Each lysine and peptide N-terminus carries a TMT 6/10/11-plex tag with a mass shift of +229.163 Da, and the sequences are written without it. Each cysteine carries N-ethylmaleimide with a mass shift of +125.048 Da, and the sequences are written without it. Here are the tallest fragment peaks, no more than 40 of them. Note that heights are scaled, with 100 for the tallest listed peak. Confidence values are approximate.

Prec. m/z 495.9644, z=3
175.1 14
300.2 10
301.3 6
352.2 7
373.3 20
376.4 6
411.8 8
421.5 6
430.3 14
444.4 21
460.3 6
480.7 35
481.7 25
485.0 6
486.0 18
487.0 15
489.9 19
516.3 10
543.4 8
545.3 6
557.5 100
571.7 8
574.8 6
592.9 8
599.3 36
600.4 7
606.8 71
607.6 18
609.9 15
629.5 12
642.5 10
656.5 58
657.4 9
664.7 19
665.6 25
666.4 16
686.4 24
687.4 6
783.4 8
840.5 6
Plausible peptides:
  RFIGPSPEVVR, secure, 99%
Modified residues: only the fixed ones | Formula: C65[13C]4H113N18[15N]O17 | Monoisotopic mass: 1484.8666 Da | Precursor error: +3.2 ppm | Matched intensity: 61% | Cleavages seen: 7 of 10 | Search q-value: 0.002
Matched peaks:
175.1 14 y1
300.2 10 y5^2
301.3 6 ?
352.2 7 b4^2
373.3 20 y3
376.4 6 ?
411.8 8 y8-H2O^2
421.5 6 ?
430.3 14 ?
444.4 21 b6^2
460.3 6 ?
480.7 35 ?
481.7 25 ?
485.0 6 ?
486.0 18 ?
487.0 15 ?
489.9 19 parent-H2O^3
516.3 10 b2-NH3
543.4 8 ?
545.3 6 ?
557.5 100 b8^2
571.7 8 ?
574.8 6 ?
592.9 8 ?
599.3 36 y5
600.4 7 y5 iso1
606.8 71 b9^2
607.6 18 ?
609.9 15 ?
629.5 12 b3-NH3
642.5 10 ?
656.5 58 b10^2
657.4 9 ?
664.7 19 ?
665.6 25 ?
666.4 16 ?
686.4 24 y6
687.4 6 y6 iso1
783.4 8 y7
840.5 6 y8

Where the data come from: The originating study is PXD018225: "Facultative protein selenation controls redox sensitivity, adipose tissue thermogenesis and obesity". Taxon: Mus musculus. Proteolysis was carried out with trypsin. Spectra from LTQ Orbitrap Velos, fragmentation method CID. MS2 resolution: low (0.5 m/z tolerance).